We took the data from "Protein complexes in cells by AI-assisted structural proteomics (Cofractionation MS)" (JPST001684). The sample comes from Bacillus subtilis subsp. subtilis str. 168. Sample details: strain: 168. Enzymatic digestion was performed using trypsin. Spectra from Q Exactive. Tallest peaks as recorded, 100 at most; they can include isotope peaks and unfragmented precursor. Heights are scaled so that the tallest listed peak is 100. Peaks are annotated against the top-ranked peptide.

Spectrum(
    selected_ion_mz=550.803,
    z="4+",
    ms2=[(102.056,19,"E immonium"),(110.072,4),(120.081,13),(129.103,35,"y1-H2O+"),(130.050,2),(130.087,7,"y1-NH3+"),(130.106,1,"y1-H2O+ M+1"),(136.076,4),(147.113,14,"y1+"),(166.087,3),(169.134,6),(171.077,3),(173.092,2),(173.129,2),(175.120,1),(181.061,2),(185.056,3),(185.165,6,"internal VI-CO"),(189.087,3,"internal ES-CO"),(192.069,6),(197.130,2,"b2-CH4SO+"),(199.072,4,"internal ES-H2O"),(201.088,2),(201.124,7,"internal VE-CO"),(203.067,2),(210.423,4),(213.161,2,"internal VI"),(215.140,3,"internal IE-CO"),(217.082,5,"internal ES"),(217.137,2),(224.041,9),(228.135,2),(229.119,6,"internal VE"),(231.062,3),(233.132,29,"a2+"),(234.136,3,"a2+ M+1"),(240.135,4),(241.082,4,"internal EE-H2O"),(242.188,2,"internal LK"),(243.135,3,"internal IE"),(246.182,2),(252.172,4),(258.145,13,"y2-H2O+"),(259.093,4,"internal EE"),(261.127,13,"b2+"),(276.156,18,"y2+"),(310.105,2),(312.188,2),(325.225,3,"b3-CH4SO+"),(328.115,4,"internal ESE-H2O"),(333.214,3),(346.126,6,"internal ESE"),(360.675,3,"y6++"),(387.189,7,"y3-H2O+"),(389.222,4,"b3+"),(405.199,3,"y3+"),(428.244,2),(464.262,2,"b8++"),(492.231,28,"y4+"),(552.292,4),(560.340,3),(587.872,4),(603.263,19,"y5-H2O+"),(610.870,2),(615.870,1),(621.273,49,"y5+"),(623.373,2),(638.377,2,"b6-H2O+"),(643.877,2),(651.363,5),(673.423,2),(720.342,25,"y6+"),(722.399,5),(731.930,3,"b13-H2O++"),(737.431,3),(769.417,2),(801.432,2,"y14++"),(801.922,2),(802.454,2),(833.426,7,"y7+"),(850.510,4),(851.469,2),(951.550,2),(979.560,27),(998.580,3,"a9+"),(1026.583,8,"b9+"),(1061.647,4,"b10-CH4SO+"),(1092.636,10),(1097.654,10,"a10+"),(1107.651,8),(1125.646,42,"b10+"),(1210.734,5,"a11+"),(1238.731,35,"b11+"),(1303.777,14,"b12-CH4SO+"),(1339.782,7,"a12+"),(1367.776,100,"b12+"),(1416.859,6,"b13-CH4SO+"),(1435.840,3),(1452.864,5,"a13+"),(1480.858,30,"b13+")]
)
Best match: M(+15.99)LKPLGDRVVIELVESEEK (99%)
Molecular formula: C96H166N24O32S; Intensity explained: 77%; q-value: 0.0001; From protein: Co-chaperonin GroES (groES, P28599); Precursor neutral mass: 2199.183 Da